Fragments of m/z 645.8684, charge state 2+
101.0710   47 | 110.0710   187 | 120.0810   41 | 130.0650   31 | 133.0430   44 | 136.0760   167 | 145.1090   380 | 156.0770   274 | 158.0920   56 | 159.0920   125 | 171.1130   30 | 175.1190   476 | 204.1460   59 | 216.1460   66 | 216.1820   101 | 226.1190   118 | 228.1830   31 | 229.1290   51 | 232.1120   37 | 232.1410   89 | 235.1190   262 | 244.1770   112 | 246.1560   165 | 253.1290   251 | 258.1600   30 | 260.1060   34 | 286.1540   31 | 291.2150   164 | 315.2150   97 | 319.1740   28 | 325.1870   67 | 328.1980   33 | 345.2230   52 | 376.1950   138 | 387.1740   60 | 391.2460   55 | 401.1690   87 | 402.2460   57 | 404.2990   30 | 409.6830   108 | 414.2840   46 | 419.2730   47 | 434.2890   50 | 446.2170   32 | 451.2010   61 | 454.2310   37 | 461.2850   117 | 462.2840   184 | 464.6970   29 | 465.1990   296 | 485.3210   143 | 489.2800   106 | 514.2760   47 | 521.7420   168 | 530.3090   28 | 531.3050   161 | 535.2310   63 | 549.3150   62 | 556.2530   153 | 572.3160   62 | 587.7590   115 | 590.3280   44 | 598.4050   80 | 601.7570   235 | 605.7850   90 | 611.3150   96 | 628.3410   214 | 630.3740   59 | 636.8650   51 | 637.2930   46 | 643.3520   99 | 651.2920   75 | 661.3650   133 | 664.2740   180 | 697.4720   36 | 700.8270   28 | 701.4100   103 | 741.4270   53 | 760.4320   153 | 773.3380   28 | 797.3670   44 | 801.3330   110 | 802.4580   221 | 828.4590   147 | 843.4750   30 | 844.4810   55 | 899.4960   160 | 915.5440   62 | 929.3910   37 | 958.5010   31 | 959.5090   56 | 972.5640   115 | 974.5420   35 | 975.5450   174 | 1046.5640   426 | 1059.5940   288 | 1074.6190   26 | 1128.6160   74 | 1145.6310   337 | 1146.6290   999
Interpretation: [+144.1021]-SSGLTAVWVAR
Confidence: confident, 99%
PTMs: an iTRAQ 4-plex tag on the N-terminus
Molecular formula: C55[13C]3H95N16[15N]O16
Theoretical neutral mass: 1289.7214 Da
Mass error: +0.7 ppm
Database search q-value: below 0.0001
Species: Mus musculus
Residues the ladder does not order: none
Marked peaks:
145.1090  tag ion
158.0920  y1-NH3+
159.0920  immonium W
175.1190  y1+
204.1460  a1+
229.1290  y2-NH3+
232.1410  b1+
246.1560  y2+
319.1740  b2+
328.1980  y3-NH3+
345.2230  y3+
376.1950  b3+
461.2850  a4+
489.2800  b4+
514.2760  y4-NH3+
531.3050  y4+
572.3160  b5-H2O+
590.3280  b5+
630.3740  y5+
636.8650  precursor-H2O++
643.3520  b6-H2O+
661.3650  b6+
701.4100  y6+
760.4320  b7+
802.4580  y7+
915.5440  y8+
972.5640  y9+
1059.5940  y10+

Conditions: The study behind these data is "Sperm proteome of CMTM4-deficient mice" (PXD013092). This sample is of Mus musculus origin. The sample: material: sperm; itraq mix: Cmtm4 knockout and wild type. Proteolysis: trypsin. Spectrometer: Q Exactive.